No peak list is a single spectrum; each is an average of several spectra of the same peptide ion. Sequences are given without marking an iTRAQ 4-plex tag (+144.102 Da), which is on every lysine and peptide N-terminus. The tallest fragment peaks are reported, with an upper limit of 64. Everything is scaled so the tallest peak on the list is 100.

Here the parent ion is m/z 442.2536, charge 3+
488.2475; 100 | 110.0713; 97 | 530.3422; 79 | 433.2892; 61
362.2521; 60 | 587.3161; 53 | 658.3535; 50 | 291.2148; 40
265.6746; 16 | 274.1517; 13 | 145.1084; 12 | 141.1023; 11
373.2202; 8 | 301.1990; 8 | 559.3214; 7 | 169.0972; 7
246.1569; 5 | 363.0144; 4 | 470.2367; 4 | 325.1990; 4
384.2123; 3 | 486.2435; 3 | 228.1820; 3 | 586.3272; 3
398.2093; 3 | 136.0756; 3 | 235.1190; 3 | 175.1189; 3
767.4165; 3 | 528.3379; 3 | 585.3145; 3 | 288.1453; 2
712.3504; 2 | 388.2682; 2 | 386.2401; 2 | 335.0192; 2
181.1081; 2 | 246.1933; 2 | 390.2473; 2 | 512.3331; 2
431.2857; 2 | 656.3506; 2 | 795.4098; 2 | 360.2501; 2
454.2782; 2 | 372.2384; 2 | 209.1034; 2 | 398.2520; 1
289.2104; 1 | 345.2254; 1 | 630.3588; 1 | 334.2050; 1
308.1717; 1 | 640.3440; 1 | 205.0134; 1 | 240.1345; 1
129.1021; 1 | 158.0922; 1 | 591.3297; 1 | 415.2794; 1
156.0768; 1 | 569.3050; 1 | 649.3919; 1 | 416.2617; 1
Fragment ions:
| m/z | ion |
|---|---|
| 110.0713 | imm. H |
| 141.1023 | internal PA-CO |
| 145.1084 | tag ion |
| 169.0972 | internal PA |
| 181.1081 | internal AH-CO |
| 209.1034 | internal AH |
| 235.1190 | internal HP |
| 240.1345 | internal PAA |
| 246.1569 | a1 |
| 265.6746 | y4++ |
| 274.1517 | b1 |
| 291.2148 | y1 |
| 308.1717 | internal VAH |
| 334.2050 | y5++ |
| 345.2254 | a2 |
| 362.2521 | y2 |
| 373.2202 | b2 |
| 398.2093 | b6++ |
| 415.2794 | y3-H2O |
| 416.2617 | y3-NH3 |
| 433.2892 | y3 |
| 470.2367 | b3-H2O |
| 488.2475 | b3 |
| 512.3331 | y4-H2O |
| 530.3422 | y4 |
| 559.3214 | a4 |
| 569.3050 | b4-H2O |
| 587.3161 | b4 |
| 630.3588 | a5 |
| 640.3440 | b5-H2O |
| 658.3535 | b5 |
| 767.4165 | a6 |
| 795.4098 | b6 |
Leading candidate: EVDVAHPAAK
Confidence: almost certain, 99%
Modified residues: only the fixed ones | Theoretical neutral mass: 1323.7390 Da | Share of listed intensity explained: 90% | Cleavages seen: 9 of 9 | Order not shown by the fragments: none

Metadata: Organism of origin: Plasmodium falciparum. Spectra were acquired by HCD fragmentation.